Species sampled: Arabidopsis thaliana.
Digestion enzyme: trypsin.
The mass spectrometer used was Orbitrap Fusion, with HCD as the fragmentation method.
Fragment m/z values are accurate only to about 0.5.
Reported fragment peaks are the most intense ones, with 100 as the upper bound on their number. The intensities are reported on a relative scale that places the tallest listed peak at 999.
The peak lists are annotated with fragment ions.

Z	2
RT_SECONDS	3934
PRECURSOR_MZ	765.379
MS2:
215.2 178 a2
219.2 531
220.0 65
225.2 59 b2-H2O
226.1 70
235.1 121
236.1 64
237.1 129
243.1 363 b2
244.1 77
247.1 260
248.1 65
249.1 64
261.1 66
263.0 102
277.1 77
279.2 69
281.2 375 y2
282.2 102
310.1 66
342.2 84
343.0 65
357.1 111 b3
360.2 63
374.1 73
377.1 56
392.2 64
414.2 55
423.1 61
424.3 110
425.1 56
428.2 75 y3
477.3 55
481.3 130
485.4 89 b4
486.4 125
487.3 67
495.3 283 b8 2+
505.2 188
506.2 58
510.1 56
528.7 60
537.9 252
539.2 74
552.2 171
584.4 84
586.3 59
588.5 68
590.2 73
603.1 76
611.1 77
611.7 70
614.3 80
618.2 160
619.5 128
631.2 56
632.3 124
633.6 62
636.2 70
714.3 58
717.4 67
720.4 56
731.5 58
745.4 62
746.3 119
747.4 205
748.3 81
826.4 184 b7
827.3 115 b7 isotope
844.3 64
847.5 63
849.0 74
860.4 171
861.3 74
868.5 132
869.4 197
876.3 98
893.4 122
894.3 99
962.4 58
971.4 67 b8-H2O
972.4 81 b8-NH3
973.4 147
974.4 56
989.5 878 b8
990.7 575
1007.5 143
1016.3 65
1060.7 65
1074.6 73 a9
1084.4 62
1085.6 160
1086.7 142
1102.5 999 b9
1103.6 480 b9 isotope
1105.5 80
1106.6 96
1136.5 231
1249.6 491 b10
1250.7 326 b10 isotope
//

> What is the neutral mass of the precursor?
1528.743 Da, where the mass equals 2 times (m/z − 1.00728).

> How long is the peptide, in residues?
Peptide length = 12 residues.

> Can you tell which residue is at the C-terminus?
Y, tyrosine.

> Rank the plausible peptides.
  IENKPEDYIFVY (very strong)

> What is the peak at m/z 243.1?
The peak at m/z 243.1 belongs to b2, i.e. the first 2 residues (IE), charge 1+.

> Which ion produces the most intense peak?
It is b9 at m/z 1102.5: the first 9 residues (IENKPEDYI), charge 1+.

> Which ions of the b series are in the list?
b2, b3, b4, b7, b8, b9 and b10.